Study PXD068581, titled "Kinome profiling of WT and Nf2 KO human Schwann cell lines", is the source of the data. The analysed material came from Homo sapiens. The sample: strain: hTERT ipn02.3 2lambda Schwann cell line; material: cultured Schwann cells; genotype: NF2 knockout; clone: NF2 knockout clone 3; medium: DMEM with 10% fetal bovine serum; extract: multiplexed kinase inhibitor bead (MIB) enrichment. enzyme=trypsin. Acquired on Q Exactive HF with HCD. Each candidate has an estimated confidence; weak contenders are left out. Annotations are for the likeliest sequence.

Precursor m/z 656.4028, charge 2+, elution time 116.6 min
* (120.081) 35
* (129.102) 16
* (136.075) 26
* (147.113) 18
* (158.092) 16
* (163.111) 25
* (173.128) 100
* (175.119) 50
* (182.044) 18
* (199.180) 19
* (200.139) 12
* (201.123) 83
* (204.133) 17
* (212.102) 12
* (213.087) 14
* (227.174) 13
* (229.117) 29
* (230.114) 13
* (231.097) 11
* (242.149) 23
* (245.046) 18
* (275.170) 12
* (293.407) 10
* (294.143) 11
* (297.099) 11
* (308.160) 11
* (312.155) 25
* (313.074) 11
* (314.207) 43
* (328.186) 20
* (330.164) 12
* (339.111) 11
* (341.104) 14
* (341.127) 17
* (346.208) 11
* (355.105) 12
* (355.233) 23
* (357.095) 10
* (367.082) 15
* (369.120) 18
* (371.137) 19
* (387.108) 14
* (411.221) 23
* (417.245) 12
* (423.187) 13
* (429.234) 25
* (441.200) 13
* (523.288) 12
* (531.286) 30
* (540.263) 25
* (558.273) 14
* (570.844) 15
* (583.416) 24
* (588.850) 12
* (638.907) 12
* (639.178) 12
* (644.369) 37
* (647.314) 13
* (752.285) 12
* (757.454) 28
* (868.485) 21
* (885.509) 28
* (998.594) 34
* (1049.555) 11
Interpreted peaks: 129.102 y1-H2O | 147.113 y1 | 173.128 a2 | 201.123 b2 | 204.133 y2 | 275.170 y3 | 314.207 b3 | 346.208 y4 | 355.233 ILQ internal | 417.245 y5 | 531.286 y6 | 644.369 y7 | 757.454 y8 | 868.485 y9-NH3 | 885.509 y9 | 998.594 y10
Candidate: SIILQLLNAAAGK
Certainty: firm
Elemental formula: C59H106N16O17
Calculated mass: 1310.7922 Da
Explained intensity: 39%
Backbone bonds with an ion: 11 of 12
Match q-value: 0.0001
Species: Homo sapiens
Residues the ladder does not order: S1-I2